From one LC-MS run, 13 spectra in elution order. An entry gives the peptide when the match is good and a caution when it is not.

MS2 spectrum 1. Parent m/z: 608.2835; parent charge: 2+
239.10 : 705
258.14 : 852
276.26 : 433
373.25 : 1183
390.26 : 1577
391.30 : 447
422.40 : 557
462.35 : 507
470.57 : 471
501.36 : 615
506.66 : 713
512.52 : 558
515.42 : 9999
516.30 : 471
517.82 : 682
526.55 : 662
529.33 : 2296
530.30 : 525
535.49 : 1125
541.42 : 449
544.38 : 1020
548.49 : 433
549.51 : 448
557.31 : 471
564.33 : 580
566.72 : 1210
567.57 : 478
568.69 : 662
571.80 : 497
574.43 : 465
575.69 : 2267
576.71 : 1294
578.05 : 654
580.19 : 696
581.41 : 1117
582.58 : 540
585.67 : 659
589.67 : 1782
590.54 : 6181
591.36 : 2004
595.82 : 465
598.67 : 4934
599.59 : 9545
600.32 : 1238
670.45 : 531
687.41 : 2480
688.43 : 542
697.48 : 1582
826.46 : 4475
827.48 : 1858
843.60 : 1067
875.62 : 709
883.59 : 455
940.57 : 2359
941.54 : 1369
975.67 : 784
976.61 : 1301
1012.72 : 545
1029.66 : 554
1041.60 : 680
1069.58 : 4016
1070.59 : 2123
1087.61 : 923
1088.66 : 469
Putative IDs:
1. GEGERPAQ(deam)NEK	95%
Mass error: -0.2 ppm
Taxon: Homo sapiens
Observed mass: 1214.552 Da
Matched peaks: 276.26 y2, 373.25 b4, 390.26 y3, 391.30 y3 M+1, 422.40 y7^2, 515.42 y9^2, 529.33 b5, 530.30 b5 M+1, 535.49 b10^2, 590.54 y5, 591.36 y5 M+1, 599.59 p-18^2, 670.45 y6-17, 687.41 y6, 688.43 y6 M+1, 697.48 b7, 826.46 b8, 827.48 b8 M+1, 843.60 y7, 940.57 b9, 941.54 b9 M+1, 1029.66 y9, 1041.60 a10, 1069.58 b10, 1070.59 b10 M+1

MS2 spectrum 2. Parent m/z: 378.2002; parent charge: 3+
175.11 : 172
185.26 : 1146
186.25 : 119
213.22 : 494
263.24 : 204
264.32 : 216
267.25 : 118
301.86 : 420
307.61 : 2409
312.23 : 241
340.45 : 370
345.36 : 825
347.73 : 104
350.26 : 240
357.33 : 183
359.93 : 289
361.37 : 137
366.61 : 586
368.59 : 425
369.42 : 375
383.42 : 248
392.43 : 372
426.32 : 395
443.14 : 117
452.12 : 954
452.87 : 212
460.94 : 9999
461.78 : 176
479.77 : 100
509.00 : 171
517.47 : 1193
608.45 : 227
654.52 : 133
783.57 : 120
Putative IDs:
1. VIHEQ(deam)VNHR	98%
Mass error: +0.2 ppm
Taxon: Homo sapiens
Observed mass: 1131.579 Da
Matched peaks: 185.26 a2, 213.22 b2, 263.24 y4^2, 307.61 y7^3, 312.23 y2, 345.36 b6-18^2 or y8^3, 350.26 b3, 383.42 y6-18^2, 392.43 y6^2, 426.32 y3, 452.12 y7-18^2 or y7-17^2, 460.94 y7^2, 517.47 y8^2, 608.45 b5

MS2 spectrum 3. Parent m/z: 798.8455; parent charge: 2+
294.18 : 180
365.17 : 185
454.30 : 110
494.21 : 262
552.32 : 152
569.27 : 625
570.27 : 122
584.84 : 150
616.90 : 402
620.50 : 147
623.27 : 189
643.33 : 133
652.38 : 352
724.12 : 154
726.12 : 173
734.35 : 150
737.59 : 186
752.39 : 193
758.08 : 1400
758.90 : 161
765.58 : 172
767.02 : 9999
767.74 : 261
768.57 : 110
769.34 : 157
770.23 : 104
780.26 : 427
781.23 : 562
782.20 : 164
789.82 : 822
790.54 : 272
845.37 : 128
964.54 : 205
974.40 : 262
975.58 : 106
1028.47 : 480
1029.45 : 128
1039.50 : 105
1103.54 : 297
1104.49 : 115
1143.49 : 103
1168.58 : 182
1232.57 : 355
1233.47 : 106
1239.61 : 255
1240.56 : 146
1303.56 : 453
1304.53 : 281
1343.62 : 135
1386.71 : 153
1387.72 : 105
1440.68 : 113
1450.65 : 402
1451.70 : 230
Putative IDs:
1. RPAEDM(ox)EEEQ(deam)AFK	99%
Mass error: -0.6 ppm
Taxon: Homo sapiens
Observed mass: 1595.676 Da
Matched peaks: 294.18 y2, 494.21 y4, 569.27 b5, 570.27 b5 M+1, 616.90 b10^2, 652.38 b11^2, 789.82 p-18^2, 845.37 b7, 974.40 b8, 975.58 b8 M+1, 1028.47 y8, 1029.45 y8 M+1, 1103.54 b9, 1104.49 b9 M+1, 1232.57 b10, 1233.47 b10 M+1, 1303.56 b11, 1304.53 b11 M+1, 1450.65 b12, 1451.70 b12 M+1

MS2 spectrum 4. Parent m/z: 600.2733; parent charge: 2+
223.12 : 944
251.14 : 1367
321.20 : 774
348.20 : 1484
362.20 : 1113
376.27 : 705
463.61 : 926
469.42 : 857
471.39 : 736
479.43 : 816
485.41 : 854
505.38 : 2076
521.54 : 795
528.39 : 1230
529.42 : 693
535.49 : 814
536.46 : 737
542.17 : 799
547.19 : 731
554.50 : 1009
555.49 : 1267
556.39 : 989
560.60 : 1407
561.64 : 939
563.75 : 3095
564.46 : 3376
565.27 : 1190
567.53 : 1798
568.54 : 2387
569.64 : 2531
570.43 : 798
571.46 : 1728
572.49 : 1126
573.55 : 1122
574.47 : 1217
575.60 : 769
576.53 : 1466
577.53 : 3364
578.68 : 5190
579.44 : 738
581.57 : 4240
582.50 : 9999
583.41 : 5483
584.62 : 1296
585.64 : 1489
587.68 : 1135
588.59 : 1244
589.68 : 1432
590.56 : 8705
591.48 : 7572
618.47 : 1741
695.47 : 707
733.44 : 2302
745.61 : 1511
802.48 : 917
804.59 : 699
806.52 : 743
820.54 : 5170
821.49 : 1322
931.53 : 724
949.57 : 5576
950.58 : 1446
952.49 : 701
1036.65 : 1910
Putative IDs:
1. YSQ(deam)SDLEQTK	99%
Mass error: -2.8 ppm
Taxon: Homo sapiens
Observed mass: 1198.532 Da
Matched peaks: 251.14 b2, 362.20 b3-18, 376.27 y3, 505.38 y4, 618.47 y5, 695.47 b6, 733.44 y6, 802.48 y7-18, 806.52 b7-18, 820.54 y7, 821.49 y7 M+1, 931.53 y8-18, 949.57 y8, 950.58 y8 M+1, 952.49 b8, 1036.65 y9

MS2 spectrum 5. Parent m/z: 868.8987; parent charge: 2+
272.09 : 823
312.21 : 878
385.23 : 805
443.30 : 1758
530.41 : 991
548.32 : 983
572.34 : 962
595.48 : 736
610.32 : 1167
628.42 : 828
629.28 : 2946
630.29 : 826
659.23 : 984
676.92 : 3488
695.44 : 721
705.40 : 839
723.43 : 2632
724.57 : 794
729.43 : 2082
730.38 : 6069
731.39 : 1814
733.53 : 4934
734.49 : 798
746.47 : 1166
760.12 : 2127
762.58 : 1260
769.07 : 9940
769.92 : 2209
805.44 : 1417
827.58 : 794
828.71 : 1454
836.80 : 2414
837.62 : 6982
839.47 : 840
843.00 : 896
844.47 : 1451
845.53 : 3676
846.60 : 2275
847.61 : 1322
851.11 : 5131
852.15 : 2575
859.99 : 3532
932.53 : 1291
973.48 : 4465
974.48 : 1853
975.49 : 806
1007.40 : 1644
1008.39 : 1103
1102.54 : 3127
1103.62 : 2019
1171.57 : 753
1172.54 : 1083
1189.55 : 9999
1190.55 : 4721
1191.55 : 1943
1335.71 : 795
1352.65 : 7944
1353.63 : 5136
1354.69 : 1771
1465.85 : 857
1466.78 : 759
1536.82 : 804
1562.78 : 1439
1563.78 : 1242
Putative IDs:
1. TVAIYSEQDTGQ(deam)MHR	95%
Mass error: -0.4 ppm
Taxon: Homo sapiens
Observed mass: 1735.783 Da
Matched peaks: 272.09 b3, 312.21 y2, 385.23 b4, 443.30 y3, 530.41 b5-18, 548.32 b5, 572.34 y4, 595.48 y10^2, 629.28 y5, 630.29 y5 M+1, 676.92 y11^2, 730.38 y6, 731.39 y6 M+1, 733.53 y12^2, 746.47 b7-18, 769.07 y13^2, 827.58 y7-18, 845.53 y7, 846.60 y7 M+1, 859.99 p-18^2, 973.48 y8, 974.48 y8 M+1, 1007.40 b9, 1008.39 b9 M+1, 1102.54 y9, 1103.62 y9 M+1, 1171.57 y10-18, 1172.54 y10-17, 1189.55 y10, 1190.55 y10 M+1, 1335.71 y11-17, 1352.65 y11, 1353.63 y11 M+1, 1536.82 y13, 1562.78 b14, 1563.78 b14 M+1

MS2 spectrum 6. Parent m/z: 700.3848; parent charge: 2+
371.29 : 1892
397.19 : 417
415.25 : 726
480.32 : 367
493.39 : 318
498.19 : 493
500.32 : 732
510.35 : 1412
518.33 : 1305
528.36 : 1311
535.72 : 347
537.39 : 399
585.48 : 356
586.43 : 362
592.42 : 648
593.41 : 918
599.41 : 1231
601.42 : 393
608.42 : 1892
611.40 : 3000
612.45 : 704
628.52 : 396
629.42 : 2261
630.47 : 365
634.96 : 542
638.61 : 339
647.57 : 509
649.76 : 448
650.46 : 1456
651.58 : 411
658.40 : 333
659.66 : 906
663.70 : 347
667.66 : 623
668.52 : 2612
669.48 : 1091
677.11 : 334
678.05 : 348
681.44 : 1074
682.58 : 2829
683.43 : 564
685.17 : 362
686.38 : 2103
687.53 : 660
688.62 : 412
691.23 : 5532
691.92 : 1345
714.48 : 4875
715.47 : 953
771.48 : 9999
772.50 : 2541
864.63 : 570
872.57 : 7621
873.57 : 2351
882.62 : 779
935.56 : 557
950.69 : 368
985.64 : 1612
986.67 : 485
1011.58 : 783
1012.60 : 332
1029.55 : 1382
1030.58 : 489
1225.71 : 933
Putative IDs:
1. LATQ(deam)LTGPVM(ox)PVR	98%
Mass error: +0.7 ppm
Taxon: Homo sapiens
Observed mass: 1398.755 Da
Matched peaks: 371.29 y3, 397.19 b4-18, 415.25 b4, 493.39 y9^2, 510.35 b5-18, 518.33 y4, 528.36 b5, 599.41 y5-18, 601.42 a6, 608.42 y11^2, 611.40 b6-18, 629.42 b6, 630.47 b6 M+1, 658.40 a7, 686.38 b7, 687.53 b7 M+1, 691.23 p-18^2, 714.48 y6, 715.47 y6 M+1, 771.48 y7, 772.50 y7 M+1, 864.63 b9-18, 872.57 y8, 873.57 y8 M+1, 882.62 b9, 985.64 y9, 986.67 y9 M+1, 1011.58 b10-18, 1029.55 b10, 1030.58 b10 M+1, 1225.71 b12

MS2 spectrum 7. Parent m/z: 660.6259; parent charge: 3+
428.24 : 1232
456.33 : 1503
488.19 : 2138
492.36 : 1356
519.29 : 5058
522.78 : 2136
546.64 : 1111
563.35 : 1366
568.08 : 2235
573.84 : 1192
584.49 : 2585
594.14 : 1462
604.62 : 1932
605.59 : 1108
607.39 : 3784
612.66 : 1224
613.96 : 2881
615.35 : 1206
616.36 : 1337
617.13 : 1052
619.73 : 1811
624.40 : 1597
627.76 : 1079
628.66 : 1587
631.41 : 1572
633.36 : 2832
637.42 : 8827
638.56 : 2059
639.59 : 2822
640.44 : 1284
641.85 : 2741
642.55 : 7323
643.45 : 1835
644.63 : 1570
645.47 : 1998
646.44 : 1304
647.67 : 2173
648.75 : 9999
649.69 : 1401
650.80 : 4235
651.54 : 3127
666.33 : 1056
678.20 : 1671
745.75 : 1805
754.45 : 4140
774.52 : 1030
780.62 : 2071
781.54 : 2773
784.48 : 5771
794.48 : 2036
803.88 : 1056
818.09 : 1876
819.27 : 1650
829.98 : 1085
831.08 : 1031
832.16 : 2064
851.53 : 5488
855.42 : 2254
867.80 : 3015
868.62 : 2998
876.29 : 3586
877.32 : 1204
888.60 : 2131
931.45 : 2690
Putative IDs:
1. LFSM(diox)ENWGGATFDVAM(ox)R	25%
2. LFSMENW(diox)GGATFDVAM(ox)R	10%
Positional isomers that this scan does not fully resolve.
Observed mass: 1978.856 Da
Matched peaks (first sequence): 492.36 y4 or y9^2, 563.35 b10^2, 607.39 y5, 613.96 y11^2 or b11^2, 754.45 y6, 794.48 b14^2, 829.98 b15^2, 855.42 y7

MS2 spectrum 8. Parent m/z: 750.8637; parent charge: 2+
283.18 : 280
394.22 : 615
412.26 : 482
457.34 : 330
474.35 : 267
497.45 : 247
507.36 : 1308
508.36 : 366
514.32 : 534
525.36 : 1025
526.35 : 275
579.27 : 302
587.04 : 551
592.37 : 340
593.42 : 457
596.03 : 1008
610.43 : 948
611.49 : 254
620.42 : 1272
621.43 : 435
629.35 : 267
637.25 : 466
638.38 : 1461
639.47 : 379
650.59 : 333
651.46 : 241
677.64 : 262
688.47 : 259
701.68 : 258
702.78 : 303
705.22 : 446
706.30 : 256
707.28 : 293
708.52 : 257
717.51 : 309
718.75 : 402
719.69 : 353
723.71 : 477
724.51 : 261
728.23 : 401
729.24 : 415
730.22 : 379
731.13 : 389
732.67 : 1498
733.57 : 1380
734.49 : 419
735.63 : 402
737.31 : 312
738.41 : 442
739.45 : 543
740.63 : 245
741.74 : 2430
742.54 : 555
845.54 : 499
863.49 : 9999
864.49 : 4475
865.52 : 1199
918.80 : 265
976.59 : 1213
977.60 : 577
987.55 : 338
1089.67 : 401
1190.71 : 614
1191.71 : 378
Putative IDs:
1. FYTLIPHDFGM(diox)K	90%
Mass error: +0.6 ppm
Taxon: Homo sapiens
Observed mass: 1499.713 Da
Matched peaks: 283.18 a2, 394.22 b3-18, 412.26 b3, 507.36 b4-18, 514.32 y4, 525.36 b4, 526.35 b4 M+1, 596.03 y10^2, 610.43 a5, 620.42 b5-18, 629.35 y5, 638.38 b5, 639.47 b5 M+1, 717.51 b6-18, 741.74 p-18^2, 863.49 y7, 864.49 y7 M+1, 976.59 y8, 977.60 y8 M+1, 987.55 b8, 1089.67 y9, 1190.71 y10

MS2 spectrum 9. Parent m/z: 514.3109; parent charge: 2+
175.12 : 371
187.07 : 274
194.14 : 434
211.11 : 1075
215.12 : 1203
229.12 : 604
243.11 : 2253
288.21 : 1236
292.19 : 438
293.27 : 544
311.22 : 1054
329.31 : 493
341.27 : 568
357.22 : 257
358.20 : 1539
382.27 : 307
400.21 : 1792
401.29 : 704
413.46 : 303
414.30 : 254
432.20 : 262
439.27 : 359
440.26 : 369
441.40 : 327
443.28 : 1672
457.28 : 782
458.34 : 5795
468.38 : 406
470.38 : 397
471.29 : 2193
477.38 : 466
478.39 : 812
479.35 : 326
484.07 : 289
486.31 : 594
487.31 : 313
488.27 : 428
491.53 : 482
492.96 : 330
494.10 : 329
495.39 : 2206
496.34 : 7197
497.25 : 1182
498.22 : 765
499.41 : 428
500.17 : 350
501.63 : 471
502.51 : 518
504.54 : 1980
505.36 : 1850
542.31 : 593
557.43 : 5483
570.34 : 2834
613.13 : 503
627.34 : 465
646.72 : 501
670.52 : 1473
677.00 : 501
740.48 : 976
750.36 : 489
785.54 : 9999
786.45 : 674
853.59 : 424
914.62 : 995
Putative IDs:
1. IQ(deam)DIVGILR	98%
Mass error: -0.1 ppm
Taxon: Homo sapiens
Observed mass: 1026.607 Da
Matched peaks: 175.12 y1, 215.12 a2, 243.11 b2, 288.21 y2, 341.27 b3-17, 358.20 b3, 401.29 y3, 443.28 a4, 458.34 y4, 471.29 b4, 542.31 a5, 557.43 y5, 570.34 b5, 627.34 b6, 670.52 y6, 740.48 b7, 785.54 y7, 786.45 y7 M+1, 853.59 b8, 914.62 y8

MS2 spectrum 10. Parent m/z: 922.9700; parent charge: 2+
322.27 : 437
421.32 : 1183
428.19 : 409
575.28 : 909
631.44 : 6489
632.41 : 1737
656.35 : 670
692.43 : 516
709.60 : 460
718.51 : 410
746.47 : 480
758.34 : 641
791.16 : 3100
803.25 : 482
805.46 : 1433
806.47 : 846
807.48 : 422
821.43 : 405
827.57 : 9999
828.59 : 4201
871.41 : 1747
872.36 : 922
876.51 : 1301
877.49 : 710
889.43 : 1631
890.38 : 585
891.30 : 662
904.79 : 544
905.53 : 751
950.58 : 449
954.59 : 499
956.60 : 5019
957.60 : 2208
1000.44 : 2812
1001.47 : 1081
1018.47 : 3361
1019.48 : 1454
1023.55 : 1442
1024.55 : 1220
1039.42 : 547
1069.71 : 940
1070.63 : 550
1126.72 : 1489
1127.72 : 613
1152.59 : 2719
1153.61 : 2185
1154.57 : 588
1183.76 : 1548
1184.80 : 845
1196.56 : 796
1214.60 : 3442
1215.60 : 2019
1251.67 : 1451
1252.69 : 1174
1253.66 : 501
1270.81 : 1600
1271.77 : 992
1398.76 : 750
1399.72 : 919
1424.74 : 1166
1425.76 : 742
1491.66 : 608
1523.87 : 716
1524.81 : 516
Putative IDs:
1. TYYM(ox)SGGLQ(deam)PVPIVFR	99%
Mass error: +4.1 ppm
Taxon: Homo sapiens
Observed mass: 1843.925 Da
Matched peaks: 322.27 y2, 421.32 y3, 428.19 b3, 575.28 b4, 631.44 y5, 632.41 y5 M+1, 709.60 y13^2, 758.34 b7-18, 791.16 y14^2, 827.57 y7, 828.59 y7 M+1, 871.41 b8-18, 872.36 b8-18 M+1, 889.43 b8, 890.38 b8 M+1, 956.60 y8, 957.60 y8 M+1, 1000.44 b9-18, 1018.47 b9, 1019.48 b9 M+1, 1069.71 y9, 1070.63 y9 M+1, 1126.72 y10, 1127.72 y10 M+1, 1183.76 y11, 1184.80 y11 M+1, 1196.56 b11-18, 1214.60 b11, 1215.60 b11 M+1, 1270.81 y12, 1271.77 y12 M+1, 1399.72 y13-18, 1424.74 b13, 1425.76 b13 M+1, 1523.87 b14, 1524.81 b14 M+1

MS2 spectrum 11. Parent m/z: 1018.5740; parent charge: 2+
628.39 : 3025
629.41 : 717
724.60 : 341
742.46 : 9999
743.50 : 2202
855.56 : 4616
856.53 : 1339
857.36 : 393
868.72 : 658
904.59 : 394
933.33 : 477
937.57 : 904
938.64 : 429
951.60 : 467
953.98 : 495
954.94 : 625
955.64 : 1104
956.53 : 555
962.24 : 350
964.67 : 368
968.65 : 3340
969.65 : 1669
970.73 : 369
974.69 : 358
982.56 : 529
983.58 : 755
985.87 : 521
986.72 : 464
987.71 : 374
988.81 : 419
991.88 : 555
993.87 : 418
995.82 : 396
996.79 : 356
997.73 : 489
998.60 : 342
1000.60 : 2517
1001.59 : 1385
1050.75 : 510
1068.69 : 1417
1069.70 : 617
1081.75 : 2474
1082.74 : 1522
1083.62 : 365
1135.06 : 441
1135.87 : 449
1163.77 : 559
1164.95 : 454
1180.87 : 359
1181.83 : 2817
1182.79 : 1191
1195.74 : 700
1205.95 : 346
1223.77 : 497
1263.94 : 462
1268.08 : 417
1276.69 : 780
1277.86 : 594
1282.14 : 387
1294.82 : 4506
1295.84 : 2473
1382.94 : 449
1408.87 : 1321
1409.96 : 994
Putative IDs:
1. LVAAAVEDSVLLLNPALGDR	90%
Mass error: +1.0 ppm
Taxon: Homo sapiens
Observed mass: 2035.133 Da
Specificity: one end was not made by the enzyme
Matched peaks: 628.39 y6, 629.41 y6 M+1, 742.46 y7, 743.50 y7 M+1, 855.56 y8, 856.53 b9, 857.36 b9 M+1, 937.57 b10-18, 938.64 b10-18 M+1, 951.60 y9-17, 955.64 b10, 956.53 b10 M+1, 968.65 y9, 969.65 y9 M+1, 1050.75 b11-18, 1068.69 b11, 1069.70 b11 M+1, 1081.75 y10, 1082.74 y10 M+1, 1180.87 y11, 1181.83 b12, 1182.79 b12 M+1, 1294.82 b13, 1295.84 b13 M+1, 1382.94 y13, 1408.87 b14, 1409.96 b14 M+1

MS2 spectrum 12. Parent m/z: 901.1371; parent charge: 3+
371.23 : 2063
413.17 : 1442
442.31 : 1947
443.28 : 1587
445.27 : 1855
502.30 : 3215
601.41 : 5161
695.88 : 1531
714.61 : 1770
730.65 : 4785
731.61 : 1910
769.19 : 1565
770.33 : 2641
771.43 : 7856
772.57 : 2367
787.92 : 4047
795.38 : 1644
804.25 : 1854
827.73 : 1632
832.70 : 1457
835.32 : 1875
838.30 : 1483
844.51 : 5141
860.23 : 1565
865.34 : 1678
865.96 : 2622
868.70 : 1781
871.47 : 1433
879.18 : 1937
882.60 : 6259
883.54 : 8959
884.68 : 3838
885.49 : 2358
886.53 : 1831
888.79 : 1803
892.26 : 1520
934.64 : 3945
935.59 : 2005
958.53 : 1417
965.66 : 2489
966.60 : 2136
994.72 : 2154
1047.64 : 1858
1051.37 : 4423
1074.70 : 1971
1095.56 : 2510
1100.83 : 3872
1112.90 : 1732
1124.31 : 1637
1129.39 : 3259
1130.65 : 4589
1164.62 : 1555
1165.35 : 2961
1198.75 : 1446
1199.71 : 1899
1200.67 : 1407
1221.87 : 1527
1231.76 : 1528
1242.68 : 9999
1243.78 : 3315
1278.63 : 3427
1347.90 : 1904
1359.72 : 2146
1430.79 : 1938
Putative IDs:
1. VTIEPSEEPLFPADELYGIVGANLK	99%
Mass error: -0.1 ppm
Taxon: Homo sapiens
Observed mass: 2700.389 Da
Specificity: one end was not made by the enzyme
Matched peaks: 445.27 y4, 502.30 y5, 601.41 y6, 714.61 y7, 730.65 y14^2, 771.43 y8, 772.57 y8 M+1, 804.25 y15^2, 934.64 y9, 935.59 y9 M+1, 994.72 b18^2, 1047.64 y10, 1051.37 b19^2, 1095.56 b10, 1100.83 b20^2, 1129.39 b21^2, 1164.62 b22^2, 1221.87 b23^2, 1242.68 b11, 1243.78 b11 M+1, 1278.63 b24^2

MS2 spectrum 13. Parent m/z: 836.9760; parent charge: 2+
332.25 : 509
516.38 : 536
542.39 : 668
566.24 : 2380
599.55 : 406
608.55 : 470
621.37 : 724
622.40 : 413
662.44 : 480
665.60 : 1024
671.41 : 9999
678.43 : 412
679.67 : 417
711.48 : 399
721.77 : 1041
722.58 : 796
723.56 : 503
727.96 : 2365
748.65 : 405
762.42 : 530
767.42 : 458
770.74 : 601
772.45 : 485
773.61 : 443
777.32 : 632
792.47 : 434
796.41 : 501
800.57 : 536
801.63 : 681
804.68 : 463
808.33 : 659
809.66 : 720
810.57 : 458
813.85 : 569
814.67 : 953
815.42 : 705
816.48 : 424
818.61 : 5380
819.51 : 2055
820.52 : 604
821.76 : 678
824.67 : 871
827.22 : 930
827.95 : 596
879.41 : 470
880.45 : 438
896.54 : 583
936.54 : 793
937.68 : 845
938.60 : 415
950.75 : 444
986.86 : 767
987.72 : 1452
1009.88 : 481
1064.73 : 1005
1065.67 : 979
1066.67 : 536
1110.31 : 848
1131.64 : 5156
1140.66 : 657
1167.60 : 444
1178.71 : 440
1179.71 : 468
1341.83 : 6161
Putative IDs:
1. AFIPLPSAVVQ(deam)AVFGR	80%
Observed mass: 1671.937 Da
Matched peaks: 332.25 b3, 542.39 b5, 566.24 y11^2, 621.37 b6-18, 671.41 y13^2, 678.43 y6, 727.96 y14^2, 777.32 y7, 801.63 y15^2, 896.54 b9, 1131.64 y11, 1178.71 b12-17, 1341.83 y13

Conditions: This sample is of Homo sapiens origin. Sample details: strain: HEK293T; material: cells; treatment: bait: MALAT1-targeting guide RNA; method: CARPID proximity labelling, LC-MS/MS. The sample was digested using trypsin. Fragment tolerance: 0.5 m/z.